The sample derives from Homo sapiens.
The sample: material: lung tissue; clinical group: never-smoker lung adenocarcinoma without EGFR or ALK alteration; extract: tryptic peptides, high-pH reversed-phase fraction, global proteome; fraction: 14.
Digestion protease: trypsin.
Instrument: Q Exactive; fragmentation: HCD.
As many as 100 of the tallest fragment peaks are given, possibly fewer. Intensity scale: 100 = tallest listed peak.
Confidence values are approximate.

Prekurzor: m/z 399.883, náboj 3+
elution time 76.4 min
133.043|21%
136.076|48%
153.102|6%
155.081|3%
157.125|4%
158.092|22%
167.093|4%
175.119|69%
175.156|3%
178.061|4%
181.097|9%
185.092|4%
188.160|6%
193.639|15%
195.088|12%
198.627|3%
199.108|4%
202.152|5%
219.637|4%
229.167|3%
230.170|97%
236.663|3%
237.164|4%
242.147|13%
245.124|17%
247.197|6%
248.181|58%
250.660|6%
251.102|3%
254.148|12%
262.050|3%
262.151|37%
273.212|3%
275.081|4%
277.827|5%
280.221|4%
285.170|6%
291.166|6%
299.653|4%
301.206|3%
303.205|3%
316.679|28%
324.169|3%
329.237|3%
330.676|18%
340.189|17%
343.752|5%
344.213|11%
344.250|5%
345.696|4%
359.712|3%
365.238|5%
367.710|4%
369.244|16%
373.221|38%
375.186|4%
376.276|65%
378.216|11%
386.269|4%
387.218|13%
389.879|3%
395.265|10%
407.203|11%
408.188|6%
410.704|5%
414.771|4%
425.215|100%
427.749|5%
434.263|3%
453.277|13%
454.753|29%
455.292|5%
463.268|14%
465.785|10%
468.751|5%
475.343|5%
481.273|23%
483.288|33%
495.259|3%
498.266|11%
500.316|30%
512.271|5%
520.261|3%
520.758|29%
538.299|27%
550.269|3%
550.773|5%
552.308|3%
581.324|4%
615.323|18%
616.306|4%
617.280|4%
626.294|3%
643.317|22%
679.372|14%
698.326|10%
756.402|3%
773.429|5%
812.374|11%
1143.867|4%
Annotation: imm C(cam) 133.04 | imm Y 136.08 | y1-NH3 158.09 | y1 175.12 | b1++ 193.64 | tag ion 230.17 | b2-NH3++ 242.15 | y2-NH3 245.12 | b2++ 250.66 | YS internal 251.10 | y2 262.15 | NC(+57.02) internal 275.08 | b3++ 330.68 | b4-H2O++ 378.22 | b1 386.27 | b4++ 387.22 | y3-H2O 407.20 | y3-NH3 408.19 | y3 425.22 | b5++ 468.75 | b2-NH3 483.29 | b2 500.32 | b6++ 512.27 | y4 538.30 | b3-NH3 643.32 | y5 698.33 | b4-NH3 756.40 | b4 773.43 | y6 812.37
Peptide candidates: {"(+229.16)-RNC(+57.02)LYSR": 0.99}
Modified residues: a TMT 6/10/11-plex tag on the N-terminus and carbamidomethylation on C3
Formula: C47[13C]4H85N16[15N]O14S
Share of listed intensity explained: 51%
Cleavages seen: 6 of 6
Precursor neutral mass: 1196.627 Da
Termini: one end was not made by the enzyme